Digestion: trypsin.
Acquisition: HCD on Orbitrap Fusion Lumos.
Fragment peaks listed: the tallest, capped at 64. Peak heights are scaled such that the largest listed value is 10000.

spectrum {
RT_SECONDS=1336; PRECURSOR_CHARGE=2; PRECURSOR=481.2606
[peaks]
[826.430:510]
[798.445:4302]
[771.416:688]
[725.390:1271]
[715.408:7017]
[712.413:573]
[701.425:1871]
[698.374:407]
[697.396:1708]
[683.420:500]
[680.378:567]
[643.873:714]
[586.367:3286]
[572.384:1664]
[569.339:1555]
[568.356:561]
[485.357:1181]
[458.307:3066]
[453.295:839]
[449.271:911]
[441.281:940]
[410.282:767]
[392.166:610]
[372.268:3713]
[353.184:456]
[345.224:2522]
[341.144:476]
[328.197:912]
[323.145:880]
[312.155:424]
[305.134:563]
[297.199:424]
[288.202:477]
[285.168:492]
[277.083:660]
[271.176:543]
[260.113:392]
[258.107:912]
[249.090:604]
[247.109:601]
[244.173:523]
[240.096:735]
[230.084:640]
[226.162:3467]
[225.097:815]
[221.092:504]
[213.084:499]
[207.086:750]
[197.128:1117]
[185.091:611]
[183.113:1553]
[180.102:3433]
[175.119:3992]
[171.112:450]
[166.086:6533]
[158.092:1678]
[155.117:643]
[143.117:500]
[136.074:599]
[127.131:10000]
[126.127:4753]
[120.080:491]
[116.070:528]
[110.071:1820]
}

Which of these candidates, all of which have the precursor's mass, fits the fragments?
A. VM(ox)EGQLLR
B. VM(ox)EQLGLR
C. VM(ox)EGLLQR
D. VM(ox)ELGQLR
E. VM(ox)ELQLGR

Choose B, VM(ox)EQLGLR.

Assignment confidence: 99%
Ions assigned:
  158.092 y1-17
  175.119 y1
  183.113 b2-64
  247.109 b2
  271.176 y2-17
  288.202 y2
  312.155 b3-64
  328.197 y3-17
  345.224 y3
  441.281 y4-17
  458.307 y4
  569.339 y5-17
  586.367 y5
  697.396 y6-18
  715.408 y6
  798.445 y7-64